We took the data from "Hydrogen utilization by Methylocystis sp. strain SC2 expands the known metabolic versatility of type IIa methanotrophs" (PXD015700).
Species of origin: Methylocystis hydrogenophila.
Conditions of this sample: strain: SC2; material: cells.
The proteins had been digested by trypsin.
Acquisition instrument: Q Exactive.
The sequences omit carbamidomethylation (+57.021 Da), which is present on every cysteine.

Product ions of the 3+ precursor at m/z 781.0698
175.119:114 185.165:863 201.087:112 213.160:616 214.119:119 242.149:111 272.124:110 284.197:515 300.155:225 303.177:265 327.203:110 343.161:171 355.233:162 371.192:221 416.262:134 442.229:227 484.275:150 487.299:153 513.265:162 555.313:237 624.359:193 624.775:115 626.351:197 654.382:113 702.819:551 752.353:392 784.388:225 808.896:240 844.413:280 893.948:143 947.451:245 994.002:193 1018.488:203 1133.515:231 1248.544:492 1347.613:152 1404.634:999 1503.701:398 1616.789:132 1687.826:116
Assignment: LVAAAEVALVGVDDAYCHAIGAR
Assignment confidence: confident, 99%
PTMs: only the fixed ones
Chemical formula: C102H165N29O32S
Calculated monoisotopic mass: 2340.1896 Da
Mass error: -0.9 ppm
Explained intensity: 90%
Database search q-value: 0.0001
Protein match: UDP-N-acetylmuramoylalanine--D-glutamate ligase (murD, A0ABX6EP50)
Neutral mass: 2340.188 Da
Labelled peaks: 175.119 [y1], 185.165 [a2], 201.087 [AE internal], 213.160 [b2], 214.119 [AAA internal], 242.149 [VAA internal], 272.124 [AAE internal], 284.197 [b3], 300.155 [AEV internal], 303.177 [y3], 343.161 [AAAE internal], 355.233 [b4], 371.192 [AAEV internal], 416.262 [y4], 487.299 [y5], 555.313 [b6], 624.359 [y6], 624.775 [y11(2+)], 654.382 [b7], 702.819 [y13(2+)], 752.353 [y14(2+)], 784.388 [y7], 808.896 [y15(2+)], 844.413 [y16(2+)], 893.948 [y17(2+)], 947.451 [y8], 1018.488 [y9], 1133.515 [y10], 1248.544 [y11], 1347.613 [y12], 1404.634 [y13], 1503.701 [y14], 1616.789 [y15], 1687.826 [y16]